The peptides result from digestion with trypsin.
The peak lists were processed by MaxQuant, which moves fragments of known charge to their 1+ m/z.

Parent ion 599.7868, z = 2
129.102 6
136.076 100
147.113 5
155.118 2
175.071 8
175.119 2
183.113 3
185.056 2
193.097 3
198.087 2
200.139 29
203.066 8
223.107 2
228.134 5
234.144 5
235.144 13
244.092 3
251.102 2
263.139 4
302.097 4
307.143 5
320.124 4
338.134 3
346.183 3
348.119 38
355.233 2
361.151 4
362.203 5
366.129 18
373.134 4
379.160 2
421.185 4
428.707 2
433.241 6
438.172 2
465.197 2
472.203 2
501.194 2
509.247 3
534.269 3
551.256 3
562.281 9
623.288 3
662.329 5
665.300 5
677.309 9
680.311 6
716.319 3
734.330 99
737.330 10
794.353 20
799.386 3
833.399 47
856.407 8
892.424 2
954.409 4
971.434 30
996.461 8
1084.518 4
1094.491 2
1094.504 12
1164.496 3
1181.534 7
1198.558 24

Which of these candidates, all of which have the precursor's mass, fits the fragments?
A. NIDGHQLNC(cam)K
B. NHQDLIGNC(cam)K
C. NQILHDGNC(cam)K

NIDGHQLNC(cam)K, option A.

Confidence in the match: 99%
Interpreted peaks: y1 147.113 | y2 307.143 | y3 421.185 | y4 534.269 | y5 662.329 | y6 799.386 | y7 856.407 | y7^2 428.707 | y8 971.434 | y9 1084.518 | b2 228.134 | b6 665.300 | b8 892.424 | y1-18 129.102 | y8-17 954.409 | a2 200.139 | parent 1198.558